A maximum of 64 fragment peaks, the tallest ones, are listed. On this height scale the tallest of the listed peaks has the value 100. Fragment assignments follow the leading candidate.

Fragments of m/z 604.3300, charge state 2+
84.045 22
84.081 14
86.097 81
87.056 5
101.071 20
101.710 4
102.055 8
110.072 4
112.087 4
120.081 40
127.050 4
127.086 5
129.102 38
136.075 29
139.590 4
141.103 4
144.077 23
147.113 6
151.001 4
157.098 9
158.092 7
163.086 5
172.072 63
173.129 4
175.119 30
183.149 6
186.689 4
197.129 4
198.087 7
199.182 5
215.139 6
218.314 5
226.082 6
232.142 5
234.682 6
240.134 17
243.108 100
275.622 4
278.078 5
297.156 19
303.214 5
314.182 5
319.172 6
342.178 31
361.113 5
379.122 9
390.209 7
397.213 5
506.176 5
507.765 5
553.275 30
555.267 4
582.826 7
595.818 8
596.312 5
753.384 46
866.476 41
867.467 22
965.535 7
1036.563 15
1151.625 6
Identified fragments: 175.12 is y1 +R, 232.14 is y2 +G, 319.17 is y3 +S, 390.21 is y4 +A, 553.28 is y5 +Y, 753.38 is y7 +SL, 866.48 is y8 +L, 965.54 is y9 +V, 1036.56 is y10 +A, 172.07 is b1 +(+43.01)-Q, 243.11 is b2 +A, 342.18 is b3 +V, 158.09 is y1-NH3, 226.08 is b2-NH3, 144.08 is a1, 314.18 is a3, 595.82 is p-NH3^2+, 84.05 is imm(Q-NH3), 86.10 is imm(L/I), 101.07 is imm(Q), 112.09 is imm(R-NH3), 136.08 is imm(Y)
Proposed sequence: (+43.01)-QAVLSLYASGR (confidence 90%)
Mods: carbamylation on the N-terminus
Chemical formula: C52H86N16O17
Backbone bonds with an ion: 9 of 10
Neutral mass: 1206.645 Da
Residues the ladder does not order: S5-L6

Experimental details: In terms of species, the sample is from Homo sapiens. Experimental condition: material: lung tissue; clinical group: lung squamous cell carcinoma tumor; method: label-free LC-MS/MS, Q Exactive, basic reversed-phase fractionation; fraction: bRPLC fraction 08. Note that fragmentation was by HCD.